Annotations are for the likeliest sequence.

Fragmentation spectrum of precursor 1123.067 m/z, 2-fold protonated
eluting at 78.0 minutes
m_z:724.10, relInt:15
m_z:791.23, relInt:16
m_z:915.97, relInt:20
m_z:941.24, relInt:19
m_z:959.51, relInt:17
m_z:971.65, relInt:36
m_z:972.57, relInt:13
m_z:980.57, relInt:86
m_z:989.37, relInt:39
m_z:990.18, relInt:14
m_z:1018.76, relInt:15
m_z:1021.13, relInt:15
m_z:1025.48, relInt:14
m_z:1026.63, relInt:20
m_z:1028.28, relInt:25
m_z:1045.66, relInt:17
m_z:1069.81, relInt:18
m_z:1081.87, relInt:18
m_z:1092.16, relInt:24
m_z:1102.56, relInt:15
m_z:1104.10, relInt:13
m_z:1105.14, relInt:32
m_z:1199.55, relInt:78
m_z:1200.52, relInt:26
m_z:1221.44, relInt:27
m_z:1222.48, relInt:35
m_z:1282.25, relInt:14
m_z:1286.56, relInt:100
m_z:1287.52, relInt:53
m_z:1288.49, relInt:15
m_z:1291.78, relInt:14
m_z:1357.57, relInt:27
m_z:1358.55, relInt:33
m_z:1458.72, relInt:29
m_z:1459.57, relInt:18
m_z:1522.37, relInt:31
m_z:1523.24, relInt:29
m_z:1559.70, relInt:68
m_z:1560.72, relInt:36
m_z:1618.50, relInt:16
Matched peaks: y9+ at 989.37 | y10+ at 1102.56 | y11+ at 1199.55 | y12+ at 1286.56 | y13+ at 1357.57 | y14+ at 1458.72 | y15+ at 1559.70 | y19++ at 980.57 | b10-H2O+ at 941.24 | b11-H2O+ at 1028.28 | y9+ M+1 at 990.18 | y11+ M+1 at 1200.52 | y12+ M+1 at 1287.52 | y14+ M+1 at 1459.57 | y15+ M+1 at 1560.72
Sequences that fit:
1. GEVPCTVTTASPLDDAVLSELK - fairly high, 90%
Mods: none; Monoisotopic mass: 2244.1195 Da; Intensity explained: 55%; Cleavages seen: 8 of 21; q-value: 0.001

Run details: The digestion used trypsin. Fragmentation was done with CID. Expect fragment mass errors of up to 0.5 m/z.